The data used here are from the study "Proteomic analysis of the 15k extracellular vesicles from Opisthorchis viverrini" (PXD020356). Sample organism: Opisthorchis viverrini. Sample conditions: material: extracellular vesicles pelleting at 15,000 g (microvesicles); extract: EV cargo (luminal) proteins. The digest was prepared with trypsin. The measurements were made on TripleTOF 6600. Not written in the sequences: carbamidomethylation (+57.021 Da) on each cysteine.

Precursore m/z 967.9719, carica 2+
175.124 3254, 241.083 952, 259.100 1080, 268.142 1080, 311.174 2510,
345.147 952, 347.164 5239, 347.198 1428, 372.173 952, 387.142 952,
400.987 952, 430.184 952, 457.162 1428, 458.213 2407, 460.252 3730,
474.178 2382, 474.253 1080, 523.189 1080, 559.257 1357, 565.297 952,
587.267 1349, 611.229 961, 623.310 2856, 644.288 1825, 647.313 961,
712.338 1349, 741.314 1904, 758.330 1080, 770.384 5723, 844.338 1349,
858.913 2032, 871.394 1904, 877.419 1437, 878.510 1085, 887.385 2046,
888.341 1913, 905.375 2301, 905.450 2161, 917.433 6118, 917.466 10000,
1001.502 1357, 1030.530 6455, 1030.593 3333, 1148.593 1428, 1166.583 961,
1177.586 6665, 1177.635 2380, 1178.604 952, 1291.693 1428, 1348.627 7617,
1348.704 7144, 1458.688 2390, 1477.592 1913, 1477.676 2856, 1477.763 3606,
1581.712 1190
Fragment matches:
347.164: y3+ +GDR
460.252: y4+ +I
623.310: y5+ +Y
770.384: y6+ +F
917.466: y7+ +F
1030.530: y8+ +I
1177.586: y9+ +F
587.267: b5+
644.288: b6+ +G
758.330: b7+ +N
858.913: y14-H2O++
311.174: b3-H2O+
741.314: b7-NH3+
887.385: b8-H2O+
Proposed peptide: ISQEEGNFIFFYIGDR (prob. 99%)
Chemical formula: C90H127N21O27
Theoretical neutral mass: 1933.9210 Da